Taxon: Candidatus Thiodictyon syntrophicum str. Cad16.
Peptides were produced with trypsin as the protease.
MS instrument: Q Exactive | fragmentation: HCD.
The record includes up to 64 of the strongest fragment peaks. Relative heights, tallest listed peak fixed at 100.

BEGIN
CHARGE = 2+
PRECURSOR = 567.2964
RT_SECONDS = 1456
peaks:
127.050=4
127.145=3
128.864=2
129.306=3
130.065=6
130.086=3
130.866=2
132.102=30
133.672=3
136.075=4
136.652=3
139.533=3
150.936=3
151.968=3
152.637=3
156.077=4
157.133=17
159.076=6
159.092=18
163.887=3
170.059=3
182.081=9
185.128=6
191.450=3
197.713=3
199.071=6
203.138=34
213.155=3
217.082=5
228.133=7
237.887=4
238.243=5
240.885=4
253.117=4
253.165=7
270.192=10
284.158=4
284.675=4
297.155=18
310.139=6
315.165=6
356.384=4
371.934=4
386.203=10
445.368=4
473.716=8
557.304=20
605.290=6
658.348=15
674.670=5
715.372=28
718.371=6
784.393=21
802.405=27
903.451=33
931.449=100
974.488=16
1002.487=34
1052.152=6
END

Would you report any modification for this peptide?
Nope.

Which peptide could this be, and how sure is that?
1. IRTGETGSEAL (99%)

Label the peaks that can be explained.
b9 (931.449), b10 (1002.487), y2 (203.138), a9 (903.451), y1 (132.102), b7 (715.372), b8 (802.405), b8-H2O (784.393), b5 (557.304), a10 (974.488), b6 (658.348), b2 (270.192), b2-NH3 (253.165), int. TG (159.076), y2-H2O (185.128), int. SE-H2O (199.071), int. SE (217.082)

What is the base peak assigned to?
Peak at m/z 931.449, assigned b9: the first 9 residues (IRTGETGSE), charge 1+.

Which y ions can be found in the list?
y1 and y2.

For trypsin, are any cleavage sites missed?
Missed cleavage count: 1; located after R2.